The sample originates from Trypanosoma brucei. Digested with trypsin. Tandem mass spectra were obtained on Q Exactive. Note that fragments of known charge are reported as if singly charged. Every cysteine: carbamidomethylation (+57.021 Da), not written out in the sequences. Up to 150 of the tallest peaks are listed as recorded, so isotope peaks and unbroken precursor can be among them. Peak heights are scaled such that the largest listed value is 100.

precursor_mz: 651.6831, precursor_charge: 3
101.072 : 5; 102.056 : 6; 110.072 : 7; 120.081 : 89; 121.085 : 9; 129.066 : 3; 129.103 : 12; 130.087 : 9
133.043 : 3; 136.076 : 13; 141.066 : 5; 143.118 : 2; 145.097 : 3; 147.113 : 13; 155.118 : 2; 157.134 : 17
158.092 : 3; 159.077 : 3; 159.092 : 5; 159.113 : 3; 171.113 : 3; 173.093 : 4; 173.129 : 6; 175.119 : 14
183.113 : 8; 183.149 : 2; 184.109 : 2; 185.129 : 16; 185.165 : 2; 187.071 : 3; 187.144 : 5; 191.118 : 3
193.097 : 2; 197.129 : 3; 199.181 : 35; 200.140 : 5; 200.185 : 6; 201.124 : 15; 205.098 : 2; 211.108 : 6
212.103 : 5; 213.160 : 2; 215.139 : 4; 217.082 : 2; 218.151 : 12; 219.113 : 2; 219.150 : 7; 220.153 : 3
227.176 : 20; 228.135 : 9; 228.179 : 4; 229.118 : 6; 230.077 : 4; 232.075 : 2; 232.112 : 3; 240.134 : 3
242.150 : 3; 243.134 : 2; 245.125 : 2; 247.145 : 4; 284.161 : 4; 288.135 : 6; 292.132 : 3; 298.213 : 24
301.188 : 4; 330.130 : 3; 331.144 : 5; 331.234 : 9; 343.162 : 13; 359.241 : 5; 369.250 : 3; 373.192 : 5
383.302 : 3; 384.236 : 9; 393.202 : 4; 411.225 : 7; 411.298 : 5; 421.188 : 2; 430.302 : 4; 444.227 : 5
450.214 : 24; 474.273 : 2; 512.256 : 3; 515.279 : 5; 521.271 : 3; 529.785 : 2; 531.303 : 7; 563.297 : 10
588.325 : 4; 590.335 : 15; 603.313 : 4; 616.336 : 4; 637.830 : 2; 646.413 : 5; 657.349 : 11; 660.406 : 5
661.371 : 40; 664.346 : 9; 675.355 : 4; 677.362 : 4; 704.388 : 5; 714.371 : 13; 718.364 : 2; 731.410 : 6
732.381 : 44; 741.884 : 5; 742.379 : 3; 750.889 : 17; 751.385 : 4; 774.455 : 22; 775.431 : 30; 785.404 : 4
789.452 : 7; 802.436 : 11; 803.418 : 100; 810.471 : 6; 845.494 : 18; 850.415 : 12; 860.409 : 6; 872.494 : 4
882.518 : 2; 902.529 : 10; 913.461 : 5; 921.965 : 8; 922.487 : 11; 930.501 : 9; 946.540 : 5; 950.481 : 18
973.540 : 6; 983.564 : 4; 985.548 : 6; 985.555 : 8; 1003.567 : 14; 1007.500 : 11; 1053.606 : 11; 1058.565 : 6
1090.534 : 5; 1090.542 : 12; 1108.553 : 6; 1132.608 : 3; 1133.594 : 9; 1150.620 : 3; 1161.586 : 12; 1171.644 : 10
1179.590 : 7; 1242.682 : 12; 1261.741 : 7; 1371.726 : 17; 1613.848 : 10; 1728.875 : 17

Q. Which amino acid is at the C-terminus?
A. Lysine [K].

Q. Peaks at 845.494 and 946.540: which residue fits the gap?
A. The difference is 101.046, which corresponds to threonine (T), residue mass 101.048.

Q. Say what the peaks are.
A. [(147.11, "y1"), (218.15, "y2"), (331.23, "y3"), (430.30, "y4"), (590.34, "y5"), (661.37, "y6"), (774.46, "y7"), (845.49, "y8"), (946.54, "y9"), (1003.57, "y10"), (1150.62, "y11"), (785.40, "y16^2"), (384.24, "b4"), (531.30, "b5"), (588.33, "b6"), (675.36, "b7"), (732.38, "b8"), (803.42, "b9"), (950.48, "b10"), (1007.50, "b11"), (1108.55, "b12"), (1179.59, "b13"), (129.10, "y1-H2O"), (130.09, "y1-NH3"), (200.14, "y2-H2O"), (201.12, "y2-NH3"), (985.55, "y10-H2O"), (1132.61, "y11-H2O"), (1133.59, "y11-NH3"), (184.11, "b4-NH3^2"), (657.35, "b7-H2O"), (714.37, "b8-H2O"), (393.20, "b9-H2O^2"), (1090.54, "b12-H2O"), (1161.59, "b13-H2O"), (637.83, "b14-H2O^2"), (704.39, "a8"), (922.49, "a10"), (101.07, "internal GA-CO"), (129.07, "internal GA"), (141.07, "internal GT-H2O"), (143.12, "internal AV-CO"), (145.10, "internal TA-CO"), (157.13, "internal AL-CO"), (159.08, "internal GT"), (171.11, "internal AV"), (173.09, "internal TA"), (185.13, "internal AL"), (185.17, "internal VL-CO"), (191.12, "internal AF-CO"), (205.10, "internal FG"), (213.16, "internal VL"), (219.11, "internal AF"), (219.15, "internal VF-CO"), (228.14, "internal GAV"), (232.08, "internal AC"), (247.15, "internal VF"), (292.13, "internal FGS"), (331.14, "internal ACV"), (373.19, "internal CVL"), (444.23, "internal LACV"), (120.08, "immonium F"), (133.04, "immonium C(cam)"), (121.09, "immonium F isotope")]

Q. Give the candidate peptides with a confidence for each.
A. RGAVFGSGAFGTALACVLAK 0.99

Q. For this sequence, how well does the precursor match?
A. A theoretical m/z of 651.6840 puts the error at -1.4 ppm.

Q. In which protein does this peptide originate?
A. Glycerol-3-phosphate dehydrogenase [NAD(+)], glycosomal (GPD, P90593), residues 10 to 29.